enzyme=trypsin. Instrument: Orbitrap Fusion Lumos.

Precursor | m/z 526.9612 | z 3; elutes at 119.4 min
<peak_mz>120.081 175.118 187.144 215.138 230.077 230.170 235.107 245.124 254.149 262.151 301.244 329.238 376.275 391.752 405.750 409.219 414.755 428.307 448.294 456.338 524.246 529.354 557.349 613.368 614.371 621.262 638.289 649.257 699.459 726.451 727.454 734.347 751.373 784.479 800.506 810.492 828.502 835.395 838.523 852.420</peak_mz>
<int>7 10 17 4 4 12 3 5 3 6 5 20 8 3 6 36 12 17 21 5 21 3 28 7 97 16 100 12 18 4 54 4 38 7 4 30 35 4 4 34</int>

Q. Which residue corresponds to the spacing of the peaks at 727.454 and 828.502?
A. Observed 101.048, residue mass 101.048, matched to threonine (T).

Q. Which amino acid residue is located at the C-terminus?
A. Residue: arginine (R).

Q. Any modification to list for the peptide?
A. Yes, it carries a TMT 6/10/11-plex tag on the N-terminus.

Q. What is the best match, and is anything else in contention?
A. [TMT6plex]-VVEGLTINDFSR (99%)

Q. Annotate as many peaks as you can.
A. 120.08 is F immonium, 175.12 is y1, 187.14 is int LT-CO, 215.14 is int LT, 230.08 is int ND, 230.17 is whole tag, 235.11 is int FS, 245.12 is y2-NH3, 262.15 is y2, 301.24 is a1, 329.24 is b1, 409.22 is y3, 428.31 is b2, 524.25 is y4, 529.35 is a3, 557.35 is b3, 614.37 is b4, 621.26 is y5-NH3, 638.29 is y5, 699.46 is a5, 727.45 is b5, 734.35 is y6-NH3, 751.37 is y6, 800.51 is a6, 810.49 is b6-H2O, 828.50 is b6, 835.40 is y7-NH3, 852.42 is y7